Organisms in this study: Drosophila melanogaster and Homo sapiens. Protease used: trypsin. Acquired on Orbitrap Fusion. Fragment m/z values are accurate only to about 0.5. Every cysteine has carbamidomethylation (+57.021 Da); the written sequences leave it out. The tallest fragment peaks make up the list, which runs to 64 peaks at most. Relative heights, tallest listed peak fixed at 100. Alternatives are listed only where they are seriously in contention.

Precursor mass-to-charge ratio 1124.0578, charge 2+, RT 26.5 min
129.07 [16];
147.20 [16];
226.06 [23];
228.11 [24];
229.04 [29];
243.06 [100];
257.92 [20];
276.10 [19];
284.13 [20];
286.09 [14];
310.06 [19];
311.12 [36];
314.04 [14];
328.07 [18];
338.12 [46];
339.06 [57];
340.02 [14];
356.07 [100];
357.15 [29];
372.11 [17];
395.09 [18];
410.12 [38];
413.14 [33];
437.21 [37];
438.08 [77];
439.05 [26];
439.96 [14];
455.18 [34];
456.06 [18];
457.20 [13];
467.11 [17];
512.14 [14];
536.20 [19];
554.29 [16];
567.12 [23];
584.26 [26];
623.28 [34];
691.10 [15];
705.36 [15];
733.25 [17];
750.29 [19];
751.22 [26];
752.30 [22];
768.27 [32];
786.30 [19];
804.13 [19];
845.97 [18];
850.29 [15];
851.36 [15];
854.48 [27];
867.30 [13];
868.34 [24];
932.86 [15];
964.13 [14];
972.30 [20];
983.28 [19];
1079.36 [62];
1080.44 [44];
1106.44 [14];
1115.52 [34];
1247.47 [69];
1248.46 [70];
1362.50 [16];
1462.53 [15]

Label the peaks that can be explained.
m/z 276.10: y2
m/z 536.20: y4
m/z 623.28: y5
m/z 752.30: y6
m/z 1079.36: y9
m/z 1247.47: y11
m/z 1362.50: y12
m/z 243.06: b2
m/z 356.07: b3
m/z 455.18: b4
m/z 584.26: b5
m/z 786.30: b7
m/z 129.07: y1-H2O
m/z 372.11: y3-NH3
m/z 226.06: b2-NH3
m/z 338.12: b3-H2O
m/z 339.06: b3-NH3
m/z 437.21: b4-H2O
m/z 438.08: b4-NH3
m/z 567.12: b5-NH3
m/z 768.27: b7-H2O
m/z 867.30: b8-H2O
m/z 868.34: b8-NH3
m/z 328.07: a3
m/z 1115.52: precursor-H2O++
m/z 357.15: b3 isotope
m/z 439.05: b4-NH3 isotope
m/z 1080.44: y9 isotope

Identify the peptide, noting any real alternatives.
QNIVETTVDPAPETESFIEK (99%)

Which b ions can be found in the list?
b2, b3, b4, b5 and b7.

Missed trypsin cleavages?
Missed sites: 0.

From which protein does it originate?
LD10772p (Dmel\CG10979, Q9VNI5, Drosophila melanogaster), residues 809 to 828 (other genes whose proteins hold it: 1).